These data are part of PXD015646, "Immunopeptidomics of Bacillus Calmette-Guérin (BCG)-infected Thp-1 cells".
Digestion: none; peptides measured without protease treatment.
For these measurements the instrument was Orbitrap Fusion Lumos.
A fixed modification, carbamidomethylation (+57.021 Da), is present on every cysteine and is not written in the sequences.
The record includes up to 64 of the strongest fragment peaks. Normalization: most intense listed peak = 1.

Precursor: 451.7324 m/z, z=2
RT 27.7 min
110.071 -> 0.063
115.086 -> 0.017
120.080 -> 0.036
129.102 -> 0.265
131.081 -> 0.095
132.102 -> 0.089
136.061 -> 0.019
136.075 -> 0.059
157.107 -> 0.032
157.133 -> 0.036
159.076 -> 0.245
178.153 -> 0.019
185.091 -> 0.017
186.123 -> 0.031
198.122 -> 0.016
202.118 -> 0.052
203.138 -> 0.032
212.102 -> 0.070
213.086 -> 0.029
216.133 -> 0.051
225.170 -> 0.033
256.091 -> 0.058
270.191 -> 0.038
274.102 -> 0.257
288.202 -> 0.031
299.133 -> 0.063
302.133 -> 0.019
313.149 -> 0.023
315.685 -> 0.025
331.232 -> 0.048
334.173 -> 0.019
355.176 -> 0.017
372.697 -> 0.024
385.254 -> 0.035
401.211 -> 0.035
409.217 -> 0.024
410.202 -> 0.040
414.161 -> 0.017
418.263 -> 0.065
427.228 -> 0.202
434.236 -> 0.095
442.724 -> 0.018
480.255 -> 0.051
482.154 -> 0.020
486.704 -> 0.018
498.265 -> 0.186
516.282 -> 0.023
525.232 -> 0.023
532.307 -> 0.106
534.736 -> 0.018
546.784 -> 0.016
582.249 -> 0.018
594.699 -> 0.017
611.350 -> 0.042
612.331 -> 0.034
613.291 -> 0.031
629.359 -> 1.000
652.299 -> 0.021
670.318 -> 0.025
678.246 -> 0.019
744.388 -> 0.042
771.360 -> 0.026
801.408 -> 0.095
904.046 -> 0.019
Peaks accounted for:
y1 132.102
y2 203.138
y3 331.232
y4 418.263
y5 532.307
y6 629.359
y7 744.388
y7^2 372.697
y8 801.408
y8^2 401.211
b2 159.076
b3 274.102
b8 771.360
y6-H2O 611.350
y6-NH3 612.331
b3-H2O 256.091
a2 131.081
prec-H2O^2 442.724
int. DP-CO 185.091
int. SK-H2O 198.122
int. PN 212.102
int. DP 213.086
int. SK 216.133
int. PNS 299.133
int. DPNS 414.161
int. PNSK 427.228
int. PNSKA 498.265
Suggested sequence: TGDPNSKAL (confidence 99%)
Mods: none
Chemical formula: C37H63N11O15
Theoretical neutral mass: 901.4505 Da
Precursor error: -0.3 ppm
Explained intensity: 69%
Bond coverage: 8 of 8
Protein match: Carboxylesterase 3 (CES3, Q6UWW8)
Position in protein: 506-514
Residues whose order the peaks leave open: none